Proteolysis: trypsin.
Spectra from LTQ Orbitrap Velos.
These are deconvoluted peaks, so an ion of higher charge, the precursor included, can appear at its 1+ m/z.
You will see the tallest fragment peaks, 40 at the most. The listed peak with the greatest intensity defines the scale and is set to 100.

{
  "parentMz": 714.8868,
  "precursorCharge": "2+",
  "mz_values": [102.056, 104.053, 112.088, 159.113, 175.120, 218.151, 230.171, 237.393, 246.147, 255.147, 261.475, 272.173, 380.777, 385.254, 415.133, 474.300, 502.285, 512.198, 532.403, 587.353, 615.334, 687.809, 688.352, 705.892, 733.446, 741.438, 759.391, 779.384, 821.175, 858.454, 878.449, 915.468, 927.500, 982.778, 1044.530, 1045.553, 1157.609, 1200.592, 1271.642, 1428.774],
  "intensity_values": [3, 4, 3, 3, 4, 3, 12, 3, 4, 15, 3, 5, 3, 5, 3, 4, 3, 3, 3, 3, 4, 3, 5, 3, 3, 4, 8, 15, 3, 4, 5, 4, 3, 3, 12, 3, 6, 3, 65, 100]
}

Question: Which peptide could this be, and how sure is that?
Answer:
- (tmt)-GSQGEAVGELPR	99%

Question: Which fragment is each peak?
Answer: 102.056 E immonium, 112.088 R-NH3 immonium, 175.120 y1, 230.171 intact tag, 255.147 y2-NH3, 272.173 y2, 385.254 y3, 474.300 a3, 502.285 b3, 688.352 b5, 705.892 precursor-H2O^2+, 741.438 y7, 759.391 b6, 858.454 b7, 915.468 b8, 927.500 y9, 1044.530 b9, 1157.609 b10, 1428.774 precursor

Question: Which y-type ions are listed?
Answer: y1, y2, y3, y7 and y9.